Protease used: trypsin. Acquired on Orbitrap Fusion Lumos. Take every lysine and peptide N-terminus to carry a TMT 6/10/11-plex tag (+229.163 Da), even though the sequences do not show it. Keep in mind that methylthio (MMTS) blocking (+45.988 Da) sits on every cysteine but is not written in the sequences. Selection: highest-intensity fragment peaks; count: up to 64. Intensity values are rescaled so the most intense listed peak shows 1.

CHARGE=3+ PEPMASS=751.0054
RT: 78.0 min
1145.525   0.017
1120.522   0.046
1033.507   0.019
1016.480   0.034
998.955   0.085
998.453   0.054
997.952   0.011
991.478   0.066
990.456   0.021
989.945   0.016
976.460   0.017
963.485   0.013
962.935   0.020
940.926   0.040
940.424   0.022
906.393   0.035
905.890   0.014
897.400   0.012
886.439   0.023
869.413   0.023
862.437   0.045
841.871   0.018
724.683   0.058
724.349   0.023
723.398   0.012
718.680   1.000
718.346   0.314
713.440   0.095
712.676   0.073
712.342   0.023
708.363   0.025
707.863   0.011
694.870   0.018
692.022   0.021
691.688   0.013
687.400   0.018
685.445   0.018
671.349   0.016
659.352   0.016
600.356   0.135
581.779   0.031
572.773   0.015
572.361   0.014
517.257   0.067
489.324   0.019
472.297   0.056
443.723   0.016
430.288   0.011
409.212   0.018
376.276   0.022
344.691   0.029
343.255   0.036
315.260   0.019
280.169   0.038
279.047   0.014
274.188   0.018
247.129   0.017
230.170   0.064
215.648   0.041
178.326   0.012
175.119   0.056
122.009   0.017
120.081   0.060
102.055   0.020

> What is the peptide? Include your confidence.
LEQLCEEFS(ph)EEERVR, 99%

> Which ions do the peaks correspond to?
175.12 = y(1); 274.19 = y(2); 430.29 = y(3); 215.65 = y(3)^2; 280.17 = y(4)^2; 344.69 = y(5)^2; 409.21 = y(6)^2; 343.26 = b(1); 472.30 = b(2); 600.36 = b(3); 713.44 = b(4); 862.44 = b(5); 991.48 = b(6); 1120.52 = b(7); 671.35 = y(5)-NH3; 886.44 = y(7)-H3PO4; 443.72 = y(7)-H3PO4^2; 1033.51 = y(8)-H3PO4; 517.26 = y(8)-H3PO4^2; 581.78 = y(9)-H3PO4^2; 905.89 = y(14)-H3PO4^2; 940.42 = b(13)-H3PO4^2; 315.26 = a(1); 572.36 = a(3); 685.45 = a(4); 963.49 = a(6); 718.35 = precursor-H3PO4^3; 279.05 = internal CE; 102.06 = immonium E; 120.08 = immonium F; 230.17 = cleaved tag; 940.93 = b(13)-H3PO4^2 iso1